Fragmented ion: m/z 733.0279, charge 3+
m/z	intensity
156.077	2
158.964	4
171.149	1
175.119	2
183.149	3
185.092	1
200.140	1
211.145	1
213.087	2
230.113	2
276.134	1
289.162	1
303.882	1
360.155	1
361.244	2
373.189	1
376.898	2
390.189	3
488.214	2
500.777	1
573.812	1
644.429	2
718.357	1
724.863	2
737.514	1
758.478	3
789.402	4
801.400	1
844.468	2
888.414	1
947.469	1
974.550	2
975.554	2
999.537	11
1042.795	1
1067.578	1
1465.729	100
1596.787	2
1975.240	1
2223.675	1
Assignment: DPFQLGETYFPIAAKEPHH (0.99)
Modified residues: none
Chemical formula: C103H145N25O29
Matched intensity: 19%
Species: Nitrososphaera viennensis
Observed mass: 2196.062 Da
Order taken from the database: D1-P2, G6-T8, P11-I12, A14-E16, P17-H18
Peak annotations:
mz,ion
999.537,y9
789.402,y7
390.189,y3
213.087,b2
1596.787,y14
156.077,y1
488.214,b4
185.092,a2
718.357,y6
360.155,b3
888.414,b8
573.812,y10++

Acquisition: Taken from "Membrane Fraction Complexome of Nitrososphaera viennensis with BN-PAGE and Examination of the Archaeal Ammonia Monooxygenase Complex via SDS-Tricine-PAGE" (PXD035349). The sample under study is from Nitrososphaera viennensis EN76. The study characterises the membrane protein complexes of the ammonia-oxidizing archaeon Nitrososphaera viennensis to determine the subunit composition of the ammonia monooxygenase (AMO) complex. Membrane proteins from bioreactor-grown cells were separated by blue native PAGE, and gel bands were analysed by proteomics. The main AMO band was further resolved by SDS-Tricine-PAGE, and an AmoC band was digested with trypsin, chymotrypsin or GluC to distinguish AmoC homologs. The digesting enzyme was trypsin. The instrument was Q Exactive HF. Fragment peaks have been charge-reduced to 1+ wherever their charge could be determined.